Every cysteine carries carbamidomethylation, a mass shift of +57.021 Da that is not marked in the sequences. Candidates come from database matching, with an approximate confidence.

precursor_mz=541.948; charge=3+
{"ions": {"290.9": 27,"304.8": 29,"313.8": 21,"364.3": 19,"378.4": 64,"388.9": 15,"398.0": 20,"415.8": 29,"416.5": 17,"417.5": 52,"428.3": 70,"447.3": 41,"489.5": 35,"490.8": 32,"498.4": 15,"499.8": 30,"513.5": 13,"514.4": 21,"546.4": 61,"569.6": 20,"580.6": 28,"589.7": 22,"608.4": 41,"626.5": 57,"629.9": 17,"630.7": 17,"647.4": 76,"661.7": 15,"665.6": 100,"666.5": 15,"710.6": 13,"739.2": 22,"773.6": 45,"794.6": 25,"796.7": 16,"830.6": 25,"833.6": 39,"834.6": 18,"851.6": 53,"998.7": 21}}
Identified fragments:
y(3): 447.3
y(4): 546.4
y(5): 647.4
y(6): 794.6
y(6)++: 398.0
y(7): 851.6
y(8): 998.7
y(8)++: 499.8
b(3): 428.3
b(5): 626.5
b(5)++: 313.8
b(6): 773.6
b(7): 830.6
b(7)++: 415.8
b(8)++: 489.5
b(10)++: 589.7
y(6)-H2O++: 388.9
b(5)-H2O: 608.4
b(6)-H2O++: 378.4
b(10)-H2O++: 580.6
Best match: (ac)-RTQPTFGFTVNWK
Chance of being right: 0.85
Modified residues: acetylation on the N-terminus; Theoretical neutral mass: 1622.8205 Da; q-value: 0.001; Protein's organism: Gallus gallus; Neutral mass: 1622.822 Da; Residues whose order the peaks leave open: R1-Q3, P4-T5, N11-K13

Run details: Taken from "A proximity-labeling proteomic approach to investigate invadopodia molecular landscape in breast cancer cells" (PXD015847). The sample derives from Homo sapiens. Sample conditions: strain: MDA-MB-231; material: cells; extract: avidin pulldown of biotinylated proteins. Proteolysis: trypsin. Instrument of acquisition: LTQ Orbitrap Velos. Fragment tolerance: 0.5 m/z.